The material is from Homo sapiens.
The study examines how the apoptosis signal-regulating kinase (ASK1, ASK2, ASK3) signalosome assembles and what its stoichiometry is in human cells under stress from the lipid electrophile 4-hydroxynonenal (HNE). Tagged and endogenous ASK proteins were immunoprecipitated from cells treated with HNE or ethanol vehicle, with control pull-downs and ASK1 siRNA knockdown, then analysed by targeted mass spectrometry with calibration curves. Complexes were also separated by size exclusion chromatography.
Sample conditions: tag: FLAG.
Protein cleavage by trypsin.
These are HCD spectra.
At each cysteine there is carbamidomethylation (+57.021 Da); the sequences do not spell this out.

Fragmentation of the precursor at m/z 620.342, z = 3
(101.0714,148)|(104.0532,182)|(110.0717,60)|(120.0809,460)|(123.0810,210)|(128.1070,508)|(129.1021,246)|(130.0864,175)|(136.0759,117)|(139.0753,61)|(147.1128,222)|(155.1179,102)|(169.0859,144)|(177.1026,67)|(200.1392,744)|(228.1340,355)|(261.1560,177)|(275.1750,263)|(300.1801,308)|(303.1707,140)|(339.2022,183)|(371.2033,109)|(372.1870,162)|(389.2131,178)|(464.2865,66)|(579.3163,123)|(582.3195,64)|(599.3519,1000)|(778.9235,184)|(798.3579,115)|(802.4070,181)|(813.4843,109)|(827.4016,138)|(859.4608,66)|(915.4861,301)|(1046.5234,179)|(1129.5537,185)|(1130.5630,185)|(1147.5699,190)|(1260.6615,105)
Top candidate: (ac)-LFLDRDLMTLPIQNK - secure
Modifications: acetylation on the N-terminus
Chemical formula: C84H139N21O24S
Bonds covered: 9 of 14
Species: Homo sapiens
Residues the ladder does not order: L1-F2, L3-D6, P11-I12
Assignments: 101.07 is imm Q, 104.05 is imm M, 120.08 is imm F, 128.11 is a1, 129.10 is y1-H2O, 130.09 is y1-NH3, 147.11 is y1, 261.16 is y2, 275.18 is a2, 300.18 is y5++, 303.17 is b2, 339.20 is int(PIQ), 371.20 is y3-H2O, 372.19 is y3-NH3, 389.21 is y3, 582.32 is y5-NH3, 599.35 is y5, 778.92 is y13++, 802.41 is b6, 813.48 is y7, 915.49 is b7, 1046.52 is b8, 1129.55 is b9-H2O, 1130.56 is b9-NH3, 1147.57 is b9, 1260.66 is b10